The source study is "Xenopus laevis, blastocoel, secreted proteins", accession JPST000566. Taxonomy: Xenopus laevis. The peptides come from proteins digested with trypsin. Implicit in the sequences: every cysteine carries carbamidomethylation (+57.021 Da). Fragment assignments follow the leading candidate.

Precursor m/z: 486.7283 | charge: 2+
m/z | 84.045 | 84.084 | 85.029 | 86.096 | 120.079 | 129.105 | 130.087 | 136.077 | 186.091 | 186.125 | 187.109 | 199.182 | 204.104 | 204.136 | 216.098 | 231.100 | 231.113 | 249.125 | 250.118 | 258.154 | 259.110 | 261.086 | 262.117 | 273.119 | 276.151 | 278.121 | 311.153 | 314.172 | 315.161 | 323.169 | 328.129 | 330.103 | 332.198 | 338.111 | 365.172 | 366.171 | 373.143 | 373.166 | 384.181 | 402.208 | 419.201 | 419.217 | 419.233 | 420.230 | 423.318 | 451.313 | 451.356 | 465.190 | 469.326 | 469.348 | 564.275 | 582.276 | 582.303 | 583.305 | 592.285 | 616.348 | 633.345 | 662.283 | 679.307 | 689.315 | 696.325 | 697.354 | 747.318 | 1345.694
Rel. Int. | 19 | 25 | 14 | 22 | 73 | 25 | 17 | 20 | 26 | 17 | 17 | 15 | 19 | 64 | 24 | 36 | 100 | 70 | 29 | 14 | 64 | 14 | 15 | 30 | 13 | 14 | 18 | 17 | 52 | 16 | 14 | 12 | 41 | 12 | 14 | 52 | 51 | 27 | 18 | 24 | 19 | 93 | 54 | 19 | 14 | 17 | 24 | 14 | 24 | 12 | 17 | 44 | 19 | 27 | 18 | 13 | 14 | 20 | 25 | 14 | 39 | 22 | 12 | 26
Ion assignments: 204.136 = y2; 332.198 = y3; 419.217 = y4; 582.276 = y5; 696.325 = y6; 130.087 = y1-NH3; 186.125 = y2-H2O; 187.109 = y2-NH3; 315.161 = y3-NH3; 402.208 = y4-NH3; 564.275 = y5-H2O; 679.307 = y6-NH3; 259.110 = b2-H2O; 373.143 = b3-H2O; 249.125 = a2; 216.098 = int SQ; 262.117 = int FN; 273.119 = int SQG; 84.045 = immonium E-H2O; 120.079 = immonium F; 136.077 = immonium Y
First choice: EFNYSQGK (99%)
Formula: C43H61N11O15
Theoretical neutral mass: 971.4349 Da
Precursor mass error: +7.4 ppm
Bonds covered: 5 of 7
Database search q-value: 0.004
Order not fixed by the main ion series: E1-F2, G7-K8